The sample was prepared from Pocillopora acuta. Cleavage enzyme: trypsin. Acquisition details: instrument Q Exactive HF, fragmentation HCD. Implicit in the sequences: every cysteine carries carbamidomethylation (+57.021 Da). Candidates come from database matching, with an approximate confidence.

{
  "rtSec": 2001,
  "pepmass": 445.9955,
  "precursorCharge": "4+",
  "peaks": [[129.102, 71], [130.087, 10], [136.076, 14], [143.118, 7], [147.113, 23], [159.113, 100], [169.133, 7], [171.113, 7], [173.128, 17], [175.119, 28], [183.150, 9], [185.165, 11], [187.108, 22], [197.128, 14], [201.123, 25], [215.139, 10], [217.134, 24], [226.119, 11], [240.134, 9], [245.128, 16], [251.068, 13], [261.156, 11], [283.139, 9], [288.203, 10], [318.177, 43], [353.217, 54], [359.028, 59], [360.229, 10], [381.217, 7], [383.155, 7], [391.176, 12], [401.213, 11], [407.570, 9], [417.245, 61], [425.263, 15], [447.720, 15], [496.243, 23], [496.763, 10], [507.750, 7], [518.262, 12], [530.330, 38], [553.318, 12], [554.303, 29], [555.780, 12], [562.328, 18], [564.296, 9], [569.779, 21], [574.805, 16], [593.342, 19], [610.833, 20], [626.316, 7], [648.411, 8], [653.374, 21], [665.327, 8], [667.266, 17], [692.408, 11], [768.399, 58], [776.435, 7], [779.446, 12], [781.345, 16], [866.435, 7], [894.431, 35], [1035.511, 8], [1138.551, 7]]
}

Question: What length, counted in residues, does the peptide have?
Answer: Length: 16 residues.

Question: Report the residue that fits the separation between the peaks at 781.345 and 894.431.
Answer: It works out to 113.086, which fits leucine or isoleucine (L/I) (residue mass 113.084).

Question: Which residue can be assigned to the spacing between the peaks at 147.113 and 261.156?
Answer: A residue mass of 114.043, that of asparagine (N), matches the observed gap of 114.043.

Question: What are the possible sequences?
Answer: {"VKGDDEHIPFLLVGNK": "99%"}

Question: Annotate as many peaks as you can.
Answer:
  129.102 y1-H2O
  130.087 y1-NH3
  147.113 y1
  261.156 y2
  318.177 y3
  391.176 b7^2
  417.245 y4
  447.720 b8^2
  496.243 b9^2
  530.330 y5
  569.779 b10^2
  626.316 b11^2
  768.399 y14-H2O^2
  781.345 b7
  866.435 a8
  894.431 b8
  1138.551 b10

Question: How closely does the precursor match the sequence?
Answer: By calculation the m/z is 445.9953, which means an error of +0.5 ppm.

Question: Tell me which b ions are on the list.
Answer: b7, b8, b9, b10 and b11.

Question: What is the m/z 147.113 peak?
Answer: Peak at m/z 147.113, assigned y1: the last residue (K), charge 1+.

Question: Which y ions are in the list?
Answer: y1, y2, y3, y4 and y5.